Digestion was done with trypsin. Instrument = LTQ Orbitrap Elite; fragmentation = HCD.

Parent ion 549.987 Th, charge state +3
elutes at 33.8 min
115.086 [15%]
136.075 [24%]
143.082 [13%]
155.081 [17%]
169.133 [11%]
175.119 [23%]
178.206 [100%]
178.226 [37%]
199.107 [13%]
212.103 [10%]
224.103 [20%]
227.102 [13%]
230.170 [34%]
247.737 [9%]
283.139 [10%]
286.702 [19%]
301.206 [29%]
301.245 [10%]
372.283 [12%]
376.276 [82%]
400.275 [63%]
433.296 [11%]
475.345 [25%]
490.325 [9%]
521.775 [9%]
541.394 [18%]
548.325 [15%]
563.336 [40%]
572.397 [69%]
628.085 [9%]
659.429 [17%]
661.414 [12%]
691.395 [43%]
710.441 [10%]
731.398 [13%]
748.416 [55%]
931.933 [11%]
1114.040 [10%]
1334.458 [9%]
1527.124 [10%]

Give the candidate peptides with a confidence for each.
- (tmt)-AVYQGPGSSPVK(tmt) | 0.99

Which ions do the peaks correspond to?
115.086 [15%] unassigned
136.075 [24%] Y immonium
143.082 [13%] unassigned
155.081 [17%] int(GP)
169.133 [11%] unassigned
175.119 [23%] unassigned
178.206 [100%] unassigned
178.226 [37%] unassigned
199.107 [13%] unassigned
212.103 [10%] int(GPG)
224.103 [20%] unassigned
227.102 [13%] unassigned
230.170 [34%] tag ion
247.737 [9%] unassigned
283.139 [10%] int(QGP)
286.702 [19%] y3^2
301.206 [29%] b1
301.245 [10%] unassigned
372.283 [12%] a2
376.276 [82%] y1
400.275 [63%] b2
433.296 [11%] unassigned
475.345 [25%] y2
490.325 [9%] unassigned
521.775 [9%] unassigned
541.394 [18%] unassigned
548.325 [15%] unassigned
563.336 [40%] b3
572.397 [69%] y3
628.085 [9%] unassigned
659.429 [17%] y4
661.414 [12%] unassigned
691.395 [43%] b4
710.441 [10%] unassigned
731.398 [13%] b5-NH3
748.416 [55%] b5
931.933 [11%] unassigned
1114.040 [10%] unassigned
1334.458 [9%] unassigned
1527.124 [10%] unassigned

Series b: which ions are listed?
b1, b2, b3, b4 and b5.

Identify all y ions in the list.
y1, y2, y3 and y4.

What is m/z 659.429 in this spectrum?
At m/z 659.429 the ion is y4, which denotes the last 4 residues (SPVK), charge 1+.

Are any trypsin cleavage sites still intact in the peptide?
Count: 0.